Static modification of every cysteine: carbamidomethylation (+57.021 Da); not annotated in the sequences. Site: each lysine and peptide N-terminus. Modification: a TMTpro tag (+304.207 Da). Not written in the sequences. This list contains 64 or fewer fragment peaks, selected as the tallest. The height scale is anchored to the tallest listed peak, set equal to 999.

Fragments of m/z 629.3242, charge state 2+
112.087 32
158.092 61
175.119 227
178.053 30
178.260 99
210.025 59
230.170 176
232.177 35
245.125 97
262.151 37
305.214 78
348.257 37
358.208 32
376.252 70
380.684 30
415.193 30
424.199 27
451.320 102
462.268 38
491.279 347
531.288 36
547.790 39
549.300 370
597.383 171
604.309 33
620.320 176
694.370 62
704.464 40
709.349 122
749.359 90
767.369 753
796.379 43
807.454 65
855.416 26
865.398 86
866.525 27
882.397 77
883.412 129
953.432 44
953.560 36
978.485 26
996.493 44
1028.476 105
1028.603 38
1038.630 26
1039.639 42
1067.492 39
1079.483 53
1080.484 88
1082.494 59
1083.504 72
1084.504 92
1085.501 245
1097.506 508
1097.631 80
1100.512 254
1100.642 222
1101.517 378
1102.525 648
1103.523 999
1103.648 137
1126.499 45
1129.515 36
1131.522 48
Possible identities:
#1 ADW(+31.99)SSLSR: probable
Calculated monoisotopic mass: 1256.6322 Da
Precursor error: +1.3 ppm
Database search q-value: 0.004
Explained peaks: 112.087 -> R-NH3 immonium, 158.092 -> y1-NH3, 175.119 -> y1, 245.125 -> y2-NH3, 262.151 -> y2, 305.214 -> intact tag, 348.257 -> a1, 358.208 -> y3-NH3, 376.252 -> b1, 462.268 -> y4, 491.279 -> b2, 531.288 -> y5-H2O, 549.300 -> y5, 620.320 -> parent-H2O++, 709.349 -> b3, 749.359 -> y6-H2O, 767.369 -> y6, 796.379 -> b4, 855.416 -> a5, 865.398 -> b5-H2O, 882.397 -> y7, 883.412 -> b5, 978.485 -> b6-H2O, 996.493 -> b6

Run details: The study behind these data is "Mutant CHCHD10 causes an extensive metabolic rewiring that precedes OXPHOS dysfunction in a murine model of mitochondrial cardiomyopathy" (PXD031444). Species sampled: Mus musculus. Protease used: trypsin. Instrument and fragmentation method: Orbitrap Fusion Lumos, HCD.